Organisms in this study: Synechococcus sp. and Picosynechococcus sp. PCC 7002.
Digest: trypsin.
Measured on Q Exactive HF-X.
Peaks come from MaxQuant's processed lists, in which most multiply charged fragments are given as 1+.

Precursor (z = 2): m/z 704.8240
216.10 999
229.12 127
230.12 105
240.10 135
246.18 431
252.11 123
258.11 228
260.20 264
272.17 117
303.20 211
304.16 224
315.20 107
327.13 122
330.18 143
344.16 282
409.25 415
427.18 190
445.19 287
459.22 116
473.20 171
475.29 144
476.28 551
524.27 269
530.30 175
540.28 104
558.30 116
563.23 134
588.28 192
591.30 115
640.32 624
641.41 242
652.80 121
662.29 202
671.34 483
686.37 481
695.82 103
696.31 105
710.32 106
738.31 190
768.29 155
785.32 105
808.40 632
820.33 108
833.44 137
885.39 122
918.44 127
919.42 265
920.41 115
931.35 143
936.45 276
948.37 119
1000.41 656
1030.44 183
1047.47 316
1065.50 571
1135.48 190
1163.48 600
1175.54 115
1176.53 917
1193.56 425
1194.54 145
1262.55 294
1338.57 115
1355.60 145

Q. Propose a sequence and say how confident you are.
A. {"SQQEQHFDYVK": "90%"}

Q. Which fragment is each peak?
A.
y2 246.18
y3 409.25
y4 524.27
y5 671.34
y6 808.40
y7 936.45
y8 1065.50
y9 1193.56
b2 216.10
b3 344.16
b4 473.20
b6 738.31
b7 885.39
b8 1000.41
b9 1163.48
b10 1262.55
y7-H2O 918.44
y7-NH3 919.42
y9-H2O 1175.54
y9-NH3 1176.53
y9-H2O++ 588.28
y10-NH3++ 652.80
b3-NH3 327.13
a6 710.32
a9 1135.48
parent-H2O++ 695.82
parent-NH3++ 696.31
internal QE-CO 230.12
internal QE-H2O 240.10
internal QE 258.11
internal HFDY 563.23

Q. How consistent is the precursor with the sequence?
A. Theoretical m/z = 704.8282, thus error = -6.0 ppm.

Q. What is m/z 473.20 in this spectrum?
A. At m/z 473.20 the ion is b4, which denotes the first 4 residues (SQQE), charge 1+.

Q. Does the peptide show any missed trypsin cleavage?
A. It has none.

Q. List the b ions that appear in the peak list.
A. b2, b3, b4, b6, b7, b8, b9 and b10.